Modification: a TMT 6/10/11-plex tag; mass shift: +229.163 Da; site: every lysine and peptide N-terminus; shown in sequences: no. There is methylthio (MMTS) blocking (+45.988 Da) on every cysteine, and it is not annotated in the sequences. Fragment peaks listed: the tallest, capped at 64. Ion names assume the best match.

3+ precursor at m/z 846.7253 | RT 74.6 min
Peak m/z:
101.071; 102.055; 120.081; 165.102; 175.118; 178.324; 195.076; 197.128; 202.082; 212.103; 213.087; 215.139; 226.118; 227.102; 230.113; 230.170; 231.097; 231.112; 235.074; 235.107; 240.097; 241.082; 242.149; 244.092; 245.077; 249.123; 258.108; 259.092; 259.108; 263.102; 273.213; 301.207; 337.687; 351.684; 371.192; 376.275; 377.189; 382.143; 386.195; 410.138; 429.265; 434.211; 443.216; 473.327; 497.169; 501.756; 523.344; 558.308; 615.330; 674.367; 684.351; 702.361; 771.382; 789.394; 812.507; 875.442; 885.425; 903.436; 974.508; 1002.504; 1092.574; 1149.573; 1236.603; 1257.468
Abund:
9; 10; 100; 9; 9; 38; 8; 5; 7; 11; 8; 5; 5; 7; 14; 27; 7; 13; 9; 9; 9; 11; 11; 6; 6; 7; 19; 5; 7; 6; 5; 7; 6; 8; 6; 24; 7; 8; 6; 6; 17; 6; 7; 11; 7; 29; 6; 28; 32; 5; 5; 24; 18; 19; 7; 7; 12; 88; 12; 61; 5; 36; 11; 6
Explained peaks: {"immonium F": 120.081, "b8": 903.436, "b9": 1002.504, "b10": 1149.573, "b5": 615.330, "b4": 558.308, "tag ion": 230.170, "b6": 702.361, "b7": 789.394, "internal QE": 258.108, "b7-H2O": 771.382, "b3": 429.265, "internal QT": 230.113, "a9": 974.508, "b8-H2O": 885.425, "internal QI": 242.149, "internal QT-H2O": 212.103, "b11": 1236.603, "immonium E": 102.055, "internal SM[+15.9949]": 235.074, "internal FS": 235.107, "immonium Q": 101.071, "internal QE-H2O": 240.097, "internal FSM[+15.9949]": 382.143, "b1": 301.207, "internal SN": 202.082, "internal SM[+15.9949]FD": 497.169, "a8": 875.442, "internal FD": 263.102, "internal M[+15.9949]FD": 410.138, "internal DQ": 244.092, "internal IQE": 371.192, "b6-H2O": 684.351, "a1": 273.213, "a6": 674.367}
Possible peptides:
  AGAEGSSNVFSM[+15.9949]FDQTQIQEF - very strong
Mods: oxidation on M12 | Theoretical neutral mass: 2537.1583 Da | Precursor mass error: -1.7 ppm | Intensity explained: 70% | Bond coverage: 10 of 20 | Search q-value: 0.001 | Taxon: Mus musculus | Precursor neutral mass: 2537.154 Da | Stretches of unproven order: G2-A3, M12-F21

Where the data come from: Taxonomy: Mus musculus. Recorded for this sample: strain: C57BL/6J; material: quadriceps muscle; extract: TiO2 phosphopeptide enrichment (acetyl-lysine flow-through); sex: female; mixed groups: young, aged, aged + Corylin, pooled reference. Proteins were cut into peptides with trypsin. The instrument was Orbitrap Fusion Lumos.